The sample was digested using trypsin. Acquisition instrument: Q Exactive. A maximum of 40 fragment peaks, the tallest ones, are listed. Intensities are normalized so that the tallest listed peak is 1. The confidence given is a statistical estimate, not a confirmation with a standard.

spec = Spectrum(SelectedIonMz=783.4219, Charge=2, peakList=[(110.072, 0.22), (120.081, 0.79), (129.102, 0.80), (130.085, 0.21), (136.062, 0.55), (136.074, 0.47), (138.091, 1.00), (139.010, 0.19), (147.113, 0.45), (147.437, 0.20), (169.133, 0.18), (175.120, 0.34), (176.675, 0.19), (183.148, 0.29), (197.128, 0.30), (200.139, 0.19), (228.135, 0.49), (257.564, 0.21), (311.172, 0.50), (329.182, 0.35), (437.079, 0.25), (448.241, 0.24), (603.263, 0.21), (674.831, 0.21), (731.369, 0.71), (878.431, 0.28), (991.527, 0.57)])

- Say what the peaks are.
  129.102 y1-H2O, 120.081 F immonium, 731.369 y6, 991.527 y8, 311.172 b3-H2O, 228.135 b2, 147.113 y1, 329.182 b3, 448.241 y4, 130.085 y1-NH3, 200.139 a2

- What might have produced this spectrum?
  {"LNTFVIFPWTAEK": "near certain"}

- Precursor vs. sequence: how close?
  Referenced to the computed m/z of 783.4218, the error is +0.2 ppm.